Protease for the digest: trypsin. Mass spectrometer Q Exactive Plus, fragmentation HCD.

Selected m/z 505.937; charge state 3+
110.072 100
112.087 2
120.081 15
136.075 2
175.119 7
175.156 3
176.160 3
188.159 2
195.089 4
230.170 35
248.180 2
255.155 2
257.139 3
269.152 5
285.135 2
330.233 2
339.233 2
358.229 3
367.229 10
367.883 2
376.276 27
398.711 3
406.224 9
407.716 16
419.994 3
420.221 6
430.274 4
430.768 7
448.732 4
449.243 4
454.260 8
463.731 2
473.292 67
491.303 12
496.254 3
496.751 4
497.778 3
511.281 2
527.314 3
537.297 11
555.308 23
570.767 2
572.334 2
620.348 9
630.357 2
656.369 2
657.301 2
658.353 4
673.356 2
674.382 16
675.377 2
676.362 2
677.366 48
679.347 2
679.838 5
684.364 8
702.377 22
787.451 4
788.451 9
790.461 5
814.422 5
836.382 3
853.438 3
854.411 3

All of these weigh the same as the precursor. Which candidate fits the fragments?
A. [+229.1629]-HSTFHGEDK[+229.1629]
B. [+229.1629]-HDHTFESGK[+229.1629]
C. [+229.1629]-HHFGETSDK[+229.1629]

Choice A, [+229.1629]-HSTFHGEDK[+229.1629]. The matched b and y ions number 13 for A, 4 for B and 4 for C.

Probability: 99%
Labelled peaks: 110.072 = immonium H | 120.081 = immonium F | 195.089 = HG internal | 230.170 = whole tag | 257.139 = FH-CO internal | 269.152 = b3-H2O 2+ | 285.135 = FH internal | 339.233 = a1 | 367.229 = b1 | 376.276 = y1 | 398.711 = y5-H2O 2+ | 407.716 = y5 2+ | 420.221 = b5 2+ | 448.732 = b6 2+ | 454.260 = b2 | 473.292 = y2-H2O | 491.303 = y2 | 527.314 = a3 | 537.297 = b3-H2O | 555.308 = b3 | 570.767 = b8 2+ | 620.348 = y3 | 674.382 = a4 | 677.366 = y4 | 684.364 = b4-H2O | 702.377 = b4 | 814.422 = y5